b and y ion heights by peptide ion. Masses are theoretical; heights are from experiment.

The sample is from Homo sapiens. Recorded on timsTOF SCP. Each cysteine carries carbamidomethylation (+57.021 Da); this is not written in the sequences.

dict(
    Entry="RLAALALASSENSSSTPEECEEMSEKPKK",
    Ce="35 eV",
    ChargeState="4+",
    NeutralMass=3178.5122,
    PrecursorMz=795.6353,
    mzs=[298.698, 341.230, 355.240, 390.758, 434.274, 525.351, 596.388, 599.333, 642.849, 697.818, 709.472, 716.430, 780.509, 810.866, 861.390, 867.541, 904.906, 948.422, 954.573, 976.513, 991.938, 1048.959, 1083.616, 1113.480, 1156.996, 1200.512, 1236.031],
    intensities=[43, 50, 61, 80, 51, 28, 41, 69, 44, 100, 44, 31, 25, 50, 46, 36, 59, 50, 13, 18, 42, 43, 45, 24, 45, 19, 52],
    label=["b6++", "b3+", "b7++", "b8++", "b9++", "b5+", "b6+", "b12++", "b13++", "y11++", "b7+", "y6+", "b8+", "y13++", "y14++", "b9+", "y15++", "y16++", "b10+", "y8+", "y17++", "y18++", "b11+", "y19++", "y20++", "y21++", "y22++"]
)

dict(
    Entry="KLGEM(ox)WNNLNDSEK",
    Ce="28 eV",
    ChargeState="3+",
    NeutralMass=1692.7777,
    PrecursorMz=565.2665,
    mzs=[276.155, 296.632, 299.208, 353.174, 363.187, 381.186, 428.250, 438.208, 478.214, 495.229, 560.257, 575.286, 592.257, 705.341, 761.365, 783.349, 819.384, 875.408, 933.427, 989.451],
    intensities=[88, 31, 42, 92, 31, 56, 56, 50, 74, 77, 100, 72, 73, 45, 59, 40, 39, 40, 38, 18],
    label=["y2+", "y5++", "b3+", "y6++", "y3+", "b6++", "b4+", "b7++", "y4+", "b8++", "y9++", "b5+", "y5+", "y6+", "b6+", "y13++", "y7+", "b7+", "y8+", "b8+"]
)

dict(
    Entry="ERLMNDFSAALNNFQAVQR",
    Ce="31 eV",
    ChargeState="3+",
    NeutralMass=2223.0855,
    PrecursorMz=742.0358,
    mzs=[286.151, 303.178, 402.246, 453.711, 473.283, 497.227, 530.276, 568.264, 601.342, 624.806, 681.827, 738.849, 748.410, 812.383, 862.453, 911.931, 976.496, 1064.483, 1135.520],
    intensities=[42, 57, 44, 73, 53, 92, 34, 72, 56, 85, 63, 59, 100, 5, 41, 60, 11, 21, 34],
    label=["b2+", "y2+", "y3+", "b7++", "y4+", "b8++", "b4+", "b10++", "y5+", "b11++", "b12++", "b13++", "y6+", "b14++", "y7+", "b16++", "y8+", "b9+", "b10+"]
)

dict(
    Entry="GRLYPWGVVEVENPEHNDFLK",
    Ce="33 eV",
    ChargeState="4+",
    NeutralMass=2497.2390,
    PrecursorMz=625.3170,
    mzs=[327.214, 387.208, 407.265, 415.719, 490.277, 500.248, 522.292, 557.270, 587.330, 621.791, 636.335, 671.325, 735.847, 773.394, 773.409, 785.381, 830.431, 863.426, 863.433, 902.437, 929.499, 999.489, 1113.532, 1242.575],
    intensities=[24, 53, 18, 66, 96, 76, 68, 47, 50, 50, 82, 77, 100, 29, 12, 75, 53, 38, 77, 12, 30, 44, 29, 20],
    label=["b3+", "b6++", "y3+", "b7++", "b4+", "y8++", "y4+", "y9++", "b5+", "y10++", "y5+", "y11++", "y12++", "y6+", "b6+", "y13++", "b7+", "y15++", "b15++", "y7+", "b8+", "y8+", "y9+", "y10+"]
)

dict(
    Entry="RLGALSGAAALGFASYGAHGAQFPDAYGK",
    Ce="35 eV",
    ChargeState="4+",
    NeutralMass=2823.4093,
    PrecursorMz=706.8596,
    mzs=[367.198, 434.754, 463.224, 511.335, 553.262, 598.367, 650.314, 655.389, 726.426, 797.463, 820.379, 868.500, 922.424, 978.966],
    intensities=[30, 50, 37, 26, 24, 51, 11, 30, 33, 34, 100, 45, 11, 44],
    label=["y3+", "b10++", "y8++", "b5+", "y5+", "b6+", "y6+", "b7+", "b8+", "b9+", "y16++", "b10+", "y18++", "y19++"]
)

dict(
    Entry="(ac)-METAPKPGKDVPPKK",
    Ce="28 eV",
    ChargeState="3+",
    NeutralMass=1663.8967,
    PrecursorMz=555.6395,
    mzs=[404.149, 434.766, 469.313, 568.382, 595.866, 746.430, 965.578],
    intensities=[53, 85, 63, 42, 100, 77, 51],
    label=["b3+", "y8++", "y4+", "y5+", "y11++", "y14++", "y9+"]
)

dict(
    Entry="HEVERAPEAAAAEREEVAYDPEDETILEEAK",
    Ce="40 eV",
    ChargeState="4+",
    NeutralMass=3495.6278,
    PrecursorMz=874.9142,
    mzs=[267.109, 589.319, 637.312, 702.403, 803.451, 1112.517, 1176.563, 1273.616],
    intensities=[55, 18, 100, 77, 95, 38, 34, 16],
    label=["b2+", "y5+", "y11++", "y6+", "y7+", "b20++", "y10+", "y11+"]
)

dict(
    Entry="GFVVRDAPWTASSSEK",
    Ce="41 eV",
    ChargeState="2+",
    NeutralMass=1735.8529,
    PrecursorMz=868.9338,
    mzs=[608.289, 709.336, 745.399, 1028.531, 1129.579],
    intensities=[48, 37, 90, 100, 75],
    label=["y6+", "y7+", "b7+", "b9+", "b10+"]
)

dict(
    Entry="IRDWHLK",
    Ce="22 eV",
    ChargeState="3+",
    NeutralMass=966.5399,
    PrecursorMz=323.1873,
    mzs=[260.197, 292.171, 354.682, 385.219, 397.256, 427.735, 571.299, 583.335, 708.358],
    intensities=[46, 51, 65, 69, 52, 100, 43, 45, 94],
    label=["y2+", "y4++", "b5++", "b3+", "y3+", "y6++", "b4+", "y4+", "b5+"]
)

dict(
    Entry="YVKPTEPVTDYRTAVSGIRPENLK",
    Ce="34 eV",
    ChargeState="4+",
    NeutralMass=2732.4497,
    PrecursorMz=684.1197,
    mzs=[374.240, 488.287, 600.335, 647.322, 802.449, 926.542, 1008.547, 1013.574, 1073.069],
    intensities=[83, 85, 67, 53, 59, 45, 47, 18, 100],
    label=["y3+", "b4+", "y5+", "b11++", "y14++", "y8+", "y18++", "y9+", "y19++"]
)

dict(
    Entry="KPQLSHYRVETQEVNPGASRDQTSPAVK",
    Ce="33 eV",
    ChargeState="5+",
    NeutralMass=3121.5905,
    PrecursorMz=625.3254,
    mzs=[414.271, 505.780, 554.330, 602.351, 608.818, 619.836, 657.344, 670.359, 691.389, 714.365, 730.409, 734.389, 798.910, 845.436, 848.444, 892.450, 905.466],
    intensities=[52, 54, 49, 62, 5, 50, 100, 68, 40, 43, 31, 58, 51, 45, 56, 21, 17],
    label=["y4+", "b8++", "b5+", "y6+", "y12++", "b10++", "y13++", "b11++", "b6+", "y14++", "y7+", "b12++", "b13++", "y8+", "b14++", "y17++", "b15++"]
)

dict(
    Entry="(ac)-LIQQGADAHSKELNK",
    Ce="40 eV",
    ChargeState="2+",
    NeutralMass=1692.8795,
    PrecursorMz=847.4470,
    mzs=[261.156, 374.240, 503.282, 839.426, 855.468, 1320.654],
    intensities=[84, 82, 81, 100, 17, 45],
    label=["y2+", "y3+", "y4+", "b8+", "y7+", "b12+"]
)